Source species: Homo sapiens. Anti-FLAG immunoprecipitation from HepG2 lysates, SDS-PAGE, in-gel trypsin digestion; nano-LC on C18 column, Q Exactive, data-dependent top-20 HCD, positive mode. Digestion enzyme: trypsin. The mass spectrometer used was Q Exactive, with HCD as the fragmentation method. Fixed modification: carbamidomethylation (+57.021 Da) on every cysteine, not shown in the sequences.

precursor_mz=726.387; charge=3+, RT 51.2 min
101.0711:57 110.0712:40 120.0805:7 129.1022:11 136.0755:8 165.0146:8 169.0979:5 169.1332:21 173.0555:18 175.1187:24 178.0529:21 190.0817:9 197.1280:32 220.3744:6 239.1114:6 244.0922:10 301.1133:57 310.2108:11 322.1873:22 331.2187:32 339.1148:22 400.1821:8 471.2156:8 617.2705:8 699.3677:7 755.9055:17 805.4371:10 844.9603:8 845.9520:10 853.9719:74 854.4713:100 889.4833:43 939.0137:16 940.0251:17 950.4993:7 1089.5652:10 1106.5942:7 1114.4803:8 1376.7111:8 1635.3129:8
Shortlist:
  GDQVAPVLYQPHLEALDRR 0.99
Matched intensity: 78%
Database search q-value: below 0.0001
Organism: Homo sapiens
Observed mass: 2176.139 Da
Order taken from the database: G1-D2, Y9-Q10, P11-D17
Ion assignments: Imm-Q 101.0711, Imm-H 110.0712, Imm-Y 136.0755, int(AP) 169.0979, int(PV-CO) 169.1332, b2 173.0555, y1 175.1187, int(PV) 197.1280, int(DQ) 244.0922, b3 301.1133, int(PVL) 310.2108, y2 331.2187, b4 400.1821, b5 471.2156, y11 2+ 699.3677, y12 2+ 755.9055, y13 2+ 805.4371, y14-H2O 2+ 844.9603, y14 2+ 853.9719, y7-H2O 854.4713, y15 2+ 889.4833, y16 2+ 939.0137, y9-NH3 1089.5652, y9 1106.5942